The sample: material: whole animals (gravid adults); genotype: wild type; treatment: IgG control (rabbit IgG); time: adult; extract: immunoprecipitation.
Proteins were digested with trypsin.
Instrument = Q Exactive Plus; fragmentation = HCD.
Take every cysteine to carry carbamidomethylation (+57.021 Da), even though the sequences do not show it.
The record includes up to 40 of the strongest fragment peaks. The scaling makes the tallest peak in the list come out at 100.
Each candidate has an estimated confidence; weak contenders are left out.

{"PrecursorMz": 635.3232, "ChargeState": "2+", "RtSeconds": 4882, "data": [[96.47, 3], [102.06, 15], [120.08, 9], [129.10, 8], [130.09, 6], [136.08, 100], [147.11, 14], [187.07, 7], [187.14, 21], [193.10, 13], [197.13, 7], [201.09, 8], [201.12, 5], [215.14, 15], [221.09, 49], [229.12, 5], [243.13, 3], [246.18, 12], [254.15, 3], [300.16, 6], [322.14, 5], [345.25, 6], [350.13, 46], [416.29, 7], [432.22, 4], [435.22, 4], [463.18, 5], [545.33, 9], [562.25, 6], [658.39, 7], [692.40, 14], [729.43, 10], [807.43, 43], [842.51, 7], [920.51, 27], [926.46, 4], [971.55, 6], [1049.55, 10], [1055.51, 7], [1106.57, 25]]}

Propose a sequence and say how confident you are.
YGEIDFEAVVK, very high

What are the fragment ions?
102.06 is immonium E, 120.08 is immonium F, 129.10 is y1-H2O, 130.09 is y1-NH3, 136.08 is immonium Y, 147.11 is y1, 187.07 is internal GE, 193.10 is a2, 201.09 is internal EA, 201.12 is internal ID-CO, 215.14 is internal EI-CO, 221.09 is b2, 229.12 is internal ID, 243.13 is internal EI, 246.18 is y2, 300.16 is internal GEI, 322.14 is a3, 345.25 is y3, 350.13 is b3, 416.29 is y4, 463.18 is internal DFEA, 545.33 is y5, 692.40 is y6, 807.43 is y7, 920.51 is y8, 1049.55 is y9, 1106.57 is y10

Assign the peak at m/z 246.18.
The signal at m/z 246.18 corresponds to y2, namely the last 2 residues (VK), charge 1+.

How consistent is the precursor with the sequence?
The expected m/z is 635.3217, making the error +2.3 ppm.

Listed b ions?
b2 and b3.

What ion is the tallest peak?
m/z 136.08 is assigned as immonium Y, that is, the immonium ion of tyrosine.